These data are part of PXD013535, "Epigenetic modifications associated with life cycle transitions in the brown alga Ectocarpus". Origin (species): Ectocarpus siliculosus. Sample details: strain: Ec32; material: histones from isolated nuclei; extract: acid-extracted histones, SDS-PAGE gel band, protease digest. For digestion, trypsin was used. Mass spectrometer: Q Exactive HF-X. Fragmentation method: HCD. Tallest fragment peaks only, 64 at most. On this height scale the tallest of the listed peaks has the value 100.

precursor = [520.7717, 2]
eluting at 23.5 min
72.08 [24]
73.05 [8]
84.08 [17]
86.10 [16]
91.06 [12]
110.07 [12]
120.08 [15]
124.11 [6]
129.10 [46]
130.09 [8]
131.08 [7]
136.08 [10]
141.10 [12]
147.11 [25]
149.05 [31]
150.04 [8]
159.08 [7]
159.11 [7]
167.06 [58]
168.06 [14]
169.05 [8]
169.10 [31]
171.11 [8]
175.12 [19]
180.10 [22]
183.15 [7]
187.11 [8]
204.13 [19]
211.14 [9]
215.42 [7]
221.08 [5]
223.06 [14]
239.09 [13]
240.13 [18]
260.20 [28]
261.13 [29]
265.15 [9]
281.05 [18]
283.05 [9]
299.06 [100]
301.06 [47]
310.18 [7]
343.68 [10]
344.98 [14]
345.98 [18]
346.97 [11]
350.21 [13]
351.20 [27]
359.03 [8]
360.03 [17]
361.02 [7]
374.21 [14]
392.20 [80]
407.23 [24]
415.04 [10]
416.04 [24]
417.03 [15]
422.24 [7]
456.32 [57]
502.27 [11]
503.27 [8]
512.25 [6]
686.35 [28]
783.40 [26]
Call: VSAPPSPNSGK (prob. 99%)
PTMs: none; Elemental formula: C44H73N13O16; Theoretical neutral mass: 1039.5298 Da; Bonds covered: 5 of 10; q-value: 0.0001; Protein: Uncharacterized protein (Esi_0186_0014, D8LH16); Measured neutral mass: 1039.529 Da; Residues the ladder does not order: V1-S2, P5-S9
Interpreted peaks: y1 +K (147.11), y2 +G (204.13), y7 (686.35), y7^2 (343.68), y8 +P (783.40), y8^2 (392.20), b2 +VS (187.11), y1-H2O (129.10), y1-NH3 (130.09), b2-H2O (169.10), b3-H2O (240.13), a2 (159.11), Imm-V (72.08), Imm-K-NH3 (84.08)